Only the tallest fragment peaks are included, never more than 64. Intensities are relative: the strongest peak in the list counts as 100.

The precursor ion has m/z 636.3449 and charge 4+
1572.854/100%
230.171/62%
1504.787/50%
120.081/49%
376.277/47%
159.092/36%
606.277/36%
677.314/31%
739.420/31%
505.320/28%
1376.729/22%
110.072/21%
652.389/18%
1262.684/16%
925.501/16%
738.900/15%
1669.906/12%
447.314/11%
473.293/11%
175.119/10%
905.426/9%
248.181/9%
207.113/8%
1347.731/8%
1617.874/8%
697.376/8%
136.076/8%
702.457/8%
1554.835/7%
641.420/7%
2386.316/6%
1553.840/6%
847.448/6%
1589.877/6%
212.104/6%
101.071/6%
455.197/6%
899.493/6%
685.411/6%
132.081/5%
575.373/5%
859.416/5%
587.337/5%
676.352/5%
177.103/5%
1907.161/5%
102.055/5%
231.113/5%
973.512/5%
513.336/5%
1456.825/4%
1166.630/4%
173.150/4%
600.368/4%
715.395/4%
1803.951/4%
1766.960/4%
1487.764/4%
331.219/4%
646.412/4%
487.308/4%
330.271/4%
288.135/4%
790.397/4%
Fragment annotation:
| m/z | ion |
|---|---|
| 376.277 | y1 |
| 505.320 | y2 |
| 652.389 | y3 |
| 739.420 | y4 |
| 925.501 | y5 |
| 331.219 | b1 |
| 606.277 | b3 |
| 677.314 | b4 |
| 790.397 | b5 |
| 905.426 | b6 |
| 1262.684 | b7 |
| 1376.729 | b8 |
| 1504.787 | b9 |
| 1617.874 | b10 |
| 1803.951 | b11 |
| 487.308 | y2-H2O |
| 1487.764 | b9-NH3 |
| 1589.877 | a10 |
| 473.293 | internal DK[TMT6plex] |
| 587.337 | internal DK[TMT6plex]N |
| 600.368 | internal K[TMT6plex]NQ |
| 715.395 | internal DK[TMT6plex]NQ |
| 101.071 | Imm-Q |
| 102.055 | Imm-E |
| 120.081 | Imm-F |
| 159.092 | Imm-W |
| 230.171 | whole tag |
Top hit: [TMT6plex]-TC[Carbamidomethyl]DALDK[TMT6plex]NQIWSFEK[TMT6plex], probability 99%
Elemental formula: C105[13C]12H183N24[15N]3O33S; Calculated mass: 2541.3506 Da; Error: -0.0 ppm; Backbone bonds with an ion: 13 of 14; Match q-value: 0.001; Order taken from the database: C2-D3

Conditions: Derived from Homo sapiens. Recorded for this sample: strain: iPSC line with NKX2-1 GFP and SFTPC tdTomato reporters; material: iPSC-derived alveolar epithelial type 2 cells; genotype: doxycycline-inducible KRAS G12D in AAVS1; extract: whole proteome; tmt mix: doxycycline vs vehicle. Digest: trypsin. The data come from Q Exactive HF-X. Fragment m/z values are singly charged equivalents where a charge could be assigned, and as recorded otherwise.